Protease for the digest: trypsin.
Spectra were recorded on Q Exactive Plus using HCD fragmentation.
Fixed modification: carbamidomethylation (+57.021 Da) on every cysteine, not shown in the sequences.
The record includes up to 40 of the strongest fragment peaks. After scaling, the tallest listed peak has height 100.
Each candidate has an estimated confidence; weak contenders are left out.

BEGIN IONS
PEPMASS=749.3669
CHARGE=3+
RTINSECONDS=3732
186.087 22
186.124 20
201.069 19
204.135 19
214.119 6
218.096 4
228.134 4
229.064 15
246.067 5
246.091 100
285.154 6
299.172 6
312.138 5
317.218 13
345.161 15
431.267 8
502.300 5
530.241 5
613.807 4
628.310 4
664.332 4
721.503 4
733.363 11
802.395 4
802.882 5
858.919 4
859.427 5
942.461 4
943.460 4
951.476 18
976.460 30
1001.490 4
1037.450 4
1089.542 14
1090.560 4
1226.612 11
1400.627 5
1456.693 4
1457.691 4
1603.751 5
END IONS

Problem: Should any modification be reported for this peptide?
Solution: No, nothing to report.

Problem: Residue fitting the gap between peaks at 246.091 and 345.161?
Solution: Observed 99.070, residue mass 99.068, matched to valine (V).

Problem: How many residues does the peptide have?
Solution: 20 residues.

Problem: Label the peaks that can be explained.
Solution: y2 = 204.135, y3 = 317.218, y4 = 431.267, y5 = 502.300, y7 = 733.363, y9 = 976.460, y10 = 1089.542, y11 = 1226.612, y11^2 = 613.807, y13 = 1456.693, y14 = 1603.751, y14^2 = 802.395, y15^2 = 858.919, y17^2 = 951.476, b2 = 246.091, b3 = 345.161, b5 = 530.241, b12^2 = 664.332, y2-H2O = 186.124, y17-H2O^2 = 942.461, b2-NH3 = 229.064, a2 = 218.096, int(GQ) = 186.087, int(NV) = 214.119, int(NL) = 228.134, int(VGQ) = 285.154, int(GQI) = 299.172, y15^2 13C = 859.427, y13 13C = 1457.691

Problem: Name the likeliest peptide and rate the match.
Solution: MNVGQIFETHLGWACANLGK (high)